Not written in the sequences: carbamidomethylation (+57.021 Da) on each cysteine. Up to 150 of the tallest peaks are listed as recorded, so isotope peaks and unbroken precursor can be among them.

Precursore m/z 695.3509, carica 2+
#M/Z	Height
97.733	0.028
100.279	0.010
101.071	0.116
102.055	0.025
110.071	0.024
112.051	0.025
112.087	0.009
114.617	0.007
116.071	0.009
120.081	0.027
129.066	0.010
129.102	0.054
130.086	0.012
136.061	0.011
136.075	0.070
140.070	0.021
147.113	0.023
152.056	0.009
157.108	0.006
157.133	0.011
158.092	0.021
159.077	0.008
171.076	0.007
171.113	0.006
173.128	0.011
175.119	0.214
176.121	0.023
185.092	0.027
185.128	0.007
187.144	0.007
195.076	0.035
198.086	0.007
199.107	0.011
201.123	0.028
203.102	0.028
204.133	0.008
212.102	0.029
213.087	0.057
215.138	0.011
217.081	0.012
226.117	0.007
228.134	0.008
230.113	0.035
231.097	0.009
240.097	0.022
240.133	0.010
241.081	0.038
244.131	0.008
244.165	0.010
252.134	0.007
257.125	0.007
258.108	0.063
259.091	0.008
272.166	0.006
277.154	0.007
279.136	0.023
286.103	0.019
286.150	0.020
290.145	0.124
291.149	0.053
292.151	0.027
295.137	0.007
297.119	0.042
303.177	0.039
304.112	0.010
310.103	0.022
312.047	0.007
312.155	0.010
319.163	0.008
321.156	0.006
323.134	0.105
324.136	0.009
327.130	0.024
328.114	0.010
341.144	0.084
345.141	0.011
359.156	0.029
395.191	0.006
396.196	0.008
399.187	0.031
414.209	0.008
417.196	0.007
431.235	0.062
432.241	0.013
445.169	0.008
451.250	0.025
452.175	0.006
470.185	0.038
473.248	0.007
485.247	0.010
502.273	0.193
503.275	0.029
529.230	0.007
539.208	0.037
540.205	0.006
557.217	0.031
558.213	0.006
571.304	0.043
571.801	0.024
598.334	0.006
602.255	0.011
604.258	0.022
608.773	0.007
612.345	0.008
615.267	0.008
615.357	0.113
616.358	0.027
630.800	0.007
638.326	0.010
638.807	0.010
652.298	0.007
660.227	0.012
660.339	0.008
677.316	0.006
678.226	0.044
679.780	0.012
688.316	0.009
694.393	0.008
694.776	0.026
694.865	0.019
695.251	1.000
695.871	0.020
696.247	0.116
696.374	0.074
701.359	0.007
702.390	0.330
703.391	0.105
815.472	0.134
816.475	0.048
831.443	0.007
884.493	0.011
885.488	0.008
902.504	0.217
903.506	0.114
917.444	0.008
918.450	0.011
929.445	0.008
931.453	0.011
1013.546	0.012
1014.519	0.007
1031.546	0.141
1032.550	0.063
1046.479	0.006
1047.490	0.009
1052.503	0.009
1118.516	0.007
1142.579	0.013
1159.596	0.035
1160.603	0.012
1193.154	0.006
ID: ETQESLSLAQQR - secure, 99%
Mods: none | Molecular formula: C56H96N18O23 | Monoisotopic mass: 1388.6896 Da | Bond coverage: 10 of 11 | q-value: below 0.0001 | Protein match: Liprin-alpha-2 (Ppfia2, Q8BSS9) | Taxon: Mus musculus | Neutral mass: 1388.687 Da
Peak identities:
101.071 → imm(Q)
102.055 → a1
112.087 → imm(R-NH3)
157.108 → y1-H2O
157.133 → internal-LA-CO
158.092 → y1-NH3
173.128 → internal-SL-CO
175.119 → y1
176.121 → y1 13C
185.128 → internal-LA
201.123 → internal-SL
203.102 → a2
212.102 → internal-TQ-H2O
213.087 → b2-H2O
217.081 → internal-ES
230.113 → internal-TQ
231.097 → b2
240.097 → internal-QE-H2O
257.125 → internal-QQ
258.108 → internal-QE
286.150 → y2-NH3
303.177 → y2
327.130 → internal-QES-H2O
341.144 → b3-H2O
345.141 → internal-QES
359.156 → b3
414.209 → y3-NH3
417.196 → internal-ESLS
431.235 → y3
432.241 → y3 13C
470.185 → b4-H2O
485.247 → y4-NH3
502.273 → y4
503.275 → y4 13C
557.217 → b5-H2O
571.304 → y10-H2O++
571.801 → y10-H2O++ 13C
598.334 → y5-NH3
615.357 → y5
616.358 → y5 13C
688.316 → b6
702.390 → y6
703.391 → y6 13C
815.472 → y7
816.475 → y7 13C
884.493 → y8-H2O
885.488 → y8-H2O 13C
902.504 → y8
903.506 → y8 13C
1014.519 → y9-NH3
1031.546 → y9
1032.550 → y9 13C
1142.579 → y10-NH3
1159.596 → y10
1160.603 → y10 13C

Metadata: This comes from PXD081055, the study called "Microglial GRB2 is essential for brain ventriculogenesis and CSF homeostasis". The sample derives from Mus musculus. The sample: material: whole brain; genotype: wild type (Grb2 fl/fl control). Enzyme used for proteolysis: trypsin. The measurements used Q Exactive Plus as the mass spectrometer and HCD for fragmentation.